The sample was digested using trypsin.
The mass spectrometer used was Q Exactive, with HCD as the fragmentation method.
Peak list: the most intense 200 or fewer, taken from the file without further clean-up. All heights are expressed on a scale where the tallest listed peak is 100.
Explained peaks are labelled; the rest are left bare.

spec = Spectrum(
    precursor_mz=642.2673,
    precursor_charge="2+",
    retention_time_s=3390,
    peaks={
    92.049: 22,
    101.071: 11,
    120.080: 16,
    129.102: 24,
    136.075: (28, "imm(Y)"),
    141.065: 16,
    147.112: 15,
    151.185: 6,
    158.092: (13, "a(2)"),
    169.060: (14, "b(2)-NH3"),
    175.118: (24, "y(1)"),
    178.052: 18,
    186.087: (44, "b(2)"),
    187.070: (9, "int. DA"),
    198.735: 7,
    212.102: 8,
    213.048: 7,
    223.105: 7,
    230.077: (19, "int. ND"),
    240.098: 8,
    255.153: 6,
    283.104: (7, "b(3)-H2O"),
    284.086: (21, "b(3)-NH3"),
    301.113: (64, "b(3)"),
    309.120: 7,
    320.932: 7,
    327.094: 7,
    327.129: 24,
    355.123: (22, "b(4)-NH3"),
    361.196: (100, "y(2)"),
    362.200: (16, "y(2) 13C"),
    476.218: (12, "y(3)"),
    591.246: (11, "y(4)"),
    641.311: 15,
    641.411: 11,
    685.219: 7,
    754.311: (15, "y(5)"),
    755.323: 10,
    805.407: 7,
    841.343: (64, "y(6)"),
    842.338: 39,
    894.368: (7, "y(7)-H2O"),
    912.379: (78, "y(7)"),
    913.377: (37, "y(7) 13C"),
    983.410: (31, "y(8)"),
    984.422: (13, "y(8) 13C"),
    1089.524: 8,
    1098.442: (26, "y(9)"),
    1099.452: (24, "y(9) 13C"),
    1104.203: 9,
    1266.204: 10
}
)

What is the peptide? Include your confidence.
1) ANDAASYDDWR: 0.99